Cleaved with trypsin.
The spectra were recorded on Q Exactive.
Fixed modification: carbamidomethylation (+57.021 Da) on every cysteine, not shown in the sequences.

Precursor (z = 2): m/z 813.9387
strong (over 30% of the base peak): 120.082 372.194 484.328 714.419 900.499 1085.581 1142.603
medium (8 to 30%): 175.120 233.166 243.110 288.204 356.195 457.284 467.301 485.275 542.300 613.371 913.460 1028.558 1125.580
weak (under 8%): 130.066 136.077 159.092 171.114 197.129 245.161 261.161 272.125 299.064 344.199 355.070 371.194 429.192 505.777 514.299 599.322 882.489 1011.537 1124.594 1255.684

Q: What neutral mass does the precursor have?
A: 1625.863 Da [(m/z − 1.00728) × 2].

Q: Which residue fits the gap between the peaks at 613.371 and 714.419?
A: Taking the difference yields 101.048, in agreement with threonine (T), residue mass 101.048.

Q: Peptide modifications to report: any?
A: Yes, the peptide is modified: cyclisation to pyroglutamate on the N-terminus.

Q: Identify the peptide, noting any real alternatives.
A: (pyro)-QLFIGGQWTEPVLR
ID confidence: 0.99

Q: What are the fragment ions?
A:
120.082 → immonium F
159.092 → immonium W
171.114 → internal-IG
175.120 → y1
197.129 → a2
233.166 → internal-LF-CO
243.110 → internal-GGQ
261.161 → internal-LF
288.204 → y2
344.199 → a3
356.195 → internal-IGGQ
372.194 → b3
429.192 → internal-GGQW
457.284 → a4
467.301 → y4-NH3
484.328 → y4
485.275 → b4
505.777 → y8-H2O++
542.300 → b5
599.322 → b6
613.371 → y5
714.419 → y6
882.489 → y7-H2O
900.499 → y7
913.460 → b8
1011.537 → y8-NH3
1028.558 → y8
1085.581 → y9
1124.594 → y10-H2O
1125.580 → y10-NH3
1142.603 → y10
1255.684 → y11

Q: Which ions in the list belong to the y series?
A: y1, y2, y4, y5, y6, y7, y8, y9, y10 and y11.